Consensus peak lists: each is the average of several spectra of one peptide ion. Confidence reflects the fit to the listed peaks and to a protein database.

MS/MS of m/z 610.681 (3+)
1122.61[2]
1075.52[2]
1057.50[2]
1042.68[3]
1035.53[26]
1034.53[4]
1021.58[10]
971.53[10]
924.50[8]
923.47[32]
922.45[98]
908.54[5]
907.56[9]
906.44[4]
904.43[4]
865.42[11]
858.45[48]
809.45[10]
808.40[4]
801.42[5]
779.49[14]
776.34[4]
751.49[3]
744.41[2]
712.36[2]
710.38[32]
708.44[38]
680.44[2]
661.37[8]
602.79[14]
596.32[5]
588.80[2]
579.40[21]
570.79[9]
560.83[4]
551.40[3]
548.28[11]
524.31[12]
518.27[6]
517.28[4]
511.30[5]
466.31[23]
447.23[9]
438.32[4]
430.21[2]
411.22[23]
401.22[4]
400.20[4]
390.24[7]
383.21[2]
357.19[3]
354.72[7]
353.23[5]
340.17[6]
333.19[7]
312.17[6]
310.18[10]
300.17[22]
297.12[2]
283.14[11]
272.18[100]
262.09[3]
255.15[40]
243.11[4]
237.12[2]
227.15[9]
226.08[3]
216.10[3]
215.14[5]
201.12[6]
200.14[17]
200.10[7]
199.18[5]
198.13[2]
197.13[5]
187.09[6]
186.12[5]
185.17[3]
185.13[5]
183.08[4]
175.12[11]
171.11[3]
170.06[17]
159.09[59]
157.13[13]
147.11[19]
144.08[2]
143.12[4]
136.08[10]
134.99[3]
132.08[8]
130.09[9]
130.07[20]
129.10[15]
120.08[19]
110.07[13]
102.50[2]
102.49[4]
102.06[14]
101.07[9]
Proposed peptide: RPVILEAQNVWITYK (0.99)
Modifications: none | Intensity explained: 34% | Order not fixed by the main ion series: R1-V3, Q8-N9
Peak identities: y1 +K (147.11), y2 +Y (310.18), y3 +T (411.22), y4 +I (524.31), y5 +W (710.38), y6 +V (809.45), y9 +AQN (1122.61), b3 +RPV (353.23), b4 +I (466.31), b5 +L (579.40), b6 +E (708.44), b6^2 (354.72), b7 +A (779.49), b7^2 (390.24), b9 +QN (1021.58), b9^2 (511.30), b10^2 +V (560.83), y1-H2O (129.10), y1-NH3 (130.09), y8-NH3 (1034.53), y8-H2O^2 (517.28), a4 (438.32), a5 (551.40), a6 (680.44), a7 (751.49), internal WIT-H2O (383.21), internal NVW (400.20), internal WIT (401.22), immonium Q (101.07), immonium E (102.06), immonium Y (136.08), immonium W (159.09)

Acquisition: The sample derives from Escherichia coli. Ion dissociation was performed by HCD.